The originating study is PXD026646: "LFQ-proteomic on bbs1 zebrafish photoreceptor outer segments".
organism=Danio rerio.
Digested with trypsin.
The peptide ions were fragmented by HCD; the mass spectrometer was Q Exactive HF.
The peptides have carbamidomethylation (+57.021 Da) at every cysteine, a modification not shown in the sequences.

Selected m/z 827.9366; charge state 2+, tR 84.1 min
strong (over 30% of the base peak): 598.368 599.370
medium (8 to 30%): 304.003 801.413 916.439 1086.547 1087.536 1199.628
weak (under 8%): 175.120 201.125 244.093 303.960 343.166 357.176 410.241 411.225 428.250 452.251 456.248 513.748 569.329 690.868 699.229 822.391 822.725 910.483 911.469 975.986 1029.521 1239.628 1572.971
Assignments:
175.120	y(1)+
801.413	y(7)+
916.439	y(8)+
1029.521	y(9)+
1086.547	y(10)+
1199.628	y(11)+
357.176	b(4)+
456.248	b(5)+
569.329	b(6)+
428.250	a(5)+
244.093	int(GAD)
First choice: LGADVLGIDPVEDSVR - fairly confident
Formula: C71H119N19O26
Backbone bonds with an ion: 7 of 15
Taxon: Danio rerio